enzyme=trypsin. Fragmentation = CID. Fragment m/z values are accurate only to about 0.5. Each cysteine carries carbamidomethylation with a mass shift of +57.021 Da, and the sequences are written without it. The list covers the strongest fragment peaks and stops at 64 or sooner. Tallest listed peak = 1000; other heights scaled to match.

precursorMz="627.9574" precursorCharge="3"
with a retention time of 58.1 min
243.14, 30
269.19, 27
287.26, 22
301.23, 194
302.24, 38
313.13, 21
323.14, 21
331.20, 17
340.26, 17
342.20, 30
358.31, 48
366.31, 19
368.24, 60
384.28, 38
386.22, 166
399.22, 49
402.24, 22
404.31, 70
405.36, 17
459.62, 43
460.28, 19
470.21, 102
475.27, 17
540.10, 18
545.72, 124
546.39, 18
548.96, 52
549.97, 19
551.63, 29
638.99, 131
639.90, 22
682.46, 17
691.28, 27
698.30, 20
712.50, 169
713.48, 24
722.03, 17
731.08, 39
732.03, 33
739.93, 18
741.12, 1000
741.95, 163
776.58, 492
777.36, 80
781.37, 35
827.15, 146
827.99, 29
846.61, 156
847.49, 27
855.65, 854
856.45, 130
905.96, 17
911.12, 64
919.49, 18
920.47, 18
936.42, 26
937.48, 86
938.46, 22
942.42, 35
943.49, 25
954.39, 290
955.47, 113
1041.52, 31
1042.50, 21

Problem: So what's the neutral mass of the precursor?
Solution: Evaluating 3 × (m/z − 1.00728) gives 1880.850 Da.

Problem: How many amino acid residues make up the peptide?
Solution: It contains 19 residues.

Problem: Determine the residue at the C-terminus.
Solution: Lysine, i.e. K.

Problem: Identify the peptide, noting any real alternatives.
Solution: ATGTAGFNEDRAGDDLGSK (99%)

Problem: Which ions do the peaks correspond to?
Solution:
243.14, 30 [n/a]
269.19, 27 [n/a]
287.26, 22 [n/a]
301.23, 194 [n/a]
302.24, 38 [n/a]
313.13, 21 [b_4-18]
323.14, 21 [n/a]
331.20, 17 [n/a]
340.26, 17 [n/a]
342.20, 30 [n/a]
358.31, 48 [n/a]
366.31, 19 [n/a]
368.24, 60 [n/a]
384.28, 38 [b_5-18]
386.22, 166 [y_4-18]
399.22, 49 [n/a]
402.24, 22 [b_5]
404.31, 70 [y_4]
405.36, 17 [y_4 iso1]
459.62, 43 [n/a]
460.28, 19 [n/a]
470.21, 102 [n/a]
475.27, 17 [n/a]
540.10, 18 [n/a]
545.72, 124 [y_16-18(3+)]
546.39, 18 [n/a]
548.96, 52 [n/a]
549.97, 19 [n/a]
551.63, 29 [n/a]
638.99, 131 [y_12(2+)]
639.90, 22 [n/a]
682.46, 17 [n/a]
691.28, 27 [y_7]
698.30, 20 [n/a]
712.50, 169 [y_13(2+)]
713.48, 24 [n/a]
722.03, 17 [n/a]
731.08, 39 [n/a]
732.03, 33 [n/a]
739.93, 18 [n/a]
741.12, 1000 [y_14(2+)]
741.95, 163 [n/a]
776.58, 492 [y_15(2+)]
777.36, 80 [n/a]
781.37, 35 [n/a]
827.15, 146 [y_16(2+)]
827.99, 29 [n/a]
846.61, 156 [y_17-18(2+)]
847.49, 27 [n/a]
855.65, 854 [y_17(2+)]
856.45, 130 [n/a]
905.96, 17 [n/a]
911.12, 64 [n/a]
919.49, 18 [n/a]
920.47, 18 [n/a]
936.42, 26 [n/a]
937.48, 86 [n/a]
938.46, 22 [n/a]
942.42, 35 [n/a]
943.49, 25 [n/a]
954.39, 290 [n/a]
955.47, 113 [n/a]
1041.52, 31 [n/a]
1042.50, 21 [n/a]

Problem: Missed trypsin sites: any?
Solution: 1, namely after R11.

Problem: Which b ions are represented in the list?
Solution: b5.